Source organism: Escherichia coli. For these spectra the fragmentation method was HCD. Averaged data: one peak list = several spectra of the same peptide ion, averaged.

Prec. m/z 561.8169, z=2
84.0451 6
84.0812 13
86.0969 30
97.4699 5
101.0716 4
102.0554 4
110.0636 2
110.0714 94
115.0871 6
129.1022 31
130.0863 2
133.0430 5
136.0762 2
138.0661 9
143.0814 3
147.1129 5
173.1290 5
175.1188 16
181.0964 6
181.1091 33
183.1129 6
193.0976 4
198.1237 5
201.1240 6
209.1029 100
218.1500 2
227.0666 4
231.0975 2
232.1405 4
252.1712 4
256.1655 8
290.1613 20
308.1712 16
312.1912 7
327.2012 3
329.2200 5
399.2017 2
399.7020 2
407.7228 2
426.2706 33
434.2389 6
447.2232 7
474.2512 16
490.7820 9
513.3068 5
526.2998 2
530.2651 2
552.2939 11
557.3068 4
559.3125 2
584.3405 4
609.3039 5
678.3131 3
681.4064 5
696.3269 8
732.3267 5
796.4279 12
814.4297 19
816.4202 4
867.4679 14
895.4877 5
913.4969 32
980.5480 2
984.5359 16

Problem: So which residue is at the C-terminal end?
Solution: R, arginine.

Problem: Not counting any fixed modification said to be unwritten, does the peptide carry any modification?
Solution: No, none.

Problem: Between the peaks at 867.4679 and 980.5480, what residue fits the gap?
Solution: Subtraction gives 113.0801, which matches the residue mass of leucine or isoleucine (L/I) (113.0841).

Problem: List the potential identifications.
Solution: AAIADYKSKR
ID confidence: secure

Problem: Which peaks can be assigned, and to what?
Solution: 84.0812 imm K-NH3; 86.0969 imm L/I; 115.0871 a_2; 136.0762 imm Y; 143.0814 b_2; 175.1188 y_1; 256.1655 b_3; 327.2012 b_4; 434.2389 y_7++; 490.7820 y_8++; 526.2998 y_9++; 681.4064 y_5; 796.4279 y_6; 867.4679 y_7; 980.5480 y_8